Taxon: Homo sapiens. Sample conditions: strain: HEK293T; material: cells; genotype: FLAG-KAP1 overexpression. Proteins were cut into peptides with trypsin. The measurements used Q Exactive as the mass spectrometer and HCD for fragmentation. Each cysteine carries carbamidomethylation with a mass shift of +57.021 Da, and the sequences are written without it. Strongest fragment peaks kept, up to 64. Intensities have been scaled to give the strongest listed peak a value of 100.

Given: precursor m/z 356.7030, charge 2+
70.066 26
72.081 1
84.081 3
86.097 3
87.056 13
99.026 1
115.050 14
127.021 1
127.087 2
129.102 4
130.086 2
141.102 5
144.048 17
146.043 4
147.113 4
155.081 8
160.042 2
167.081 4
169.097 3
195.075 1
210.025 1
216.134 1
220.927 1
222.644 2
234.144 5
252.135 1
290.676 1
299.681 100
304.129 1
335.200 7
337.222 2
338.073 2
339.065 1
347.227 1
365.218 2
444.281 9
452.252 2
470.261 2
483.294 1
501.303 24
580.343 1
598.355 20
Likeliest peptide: [Carbamyl]-APGPLSK (prob. 90%)
Mods: carbamylation on the N-terminus | Elemental formula: C31H53N9O10 | Precursor error: -0.1 ppm | Bond coverage: 6 of 6 | Measured neutral mass: 711.391 Da | Order taken from the database: none
What each peak is: 147.113 [y1] | 234.144 [y2] | 347.227 [y3] | 444.281 [y4] | 222.644 [y4^2+] | 501.303 [y5] | 598.355 [y6] | 299.681 [y6^2+] | 115.050 [b1] | 129.102 [y1-18] | 130.086 [y1-17] | 216.134 [y2-18] | 483.294 [y5-18] | 580.343 [y6-18] | 290.676 [y6-18^2+] | 87.056 [a1] | 127.087 [PG-28 internal] | 155.081 [PG internal] | 252.135 [PGP internal] | 365.218 [PGPL internal] | 452.252 [PGPLS internal] | 70.066 [P immonium] | 84.081 [K-17 immonium] | 86.097 [L/I immonium]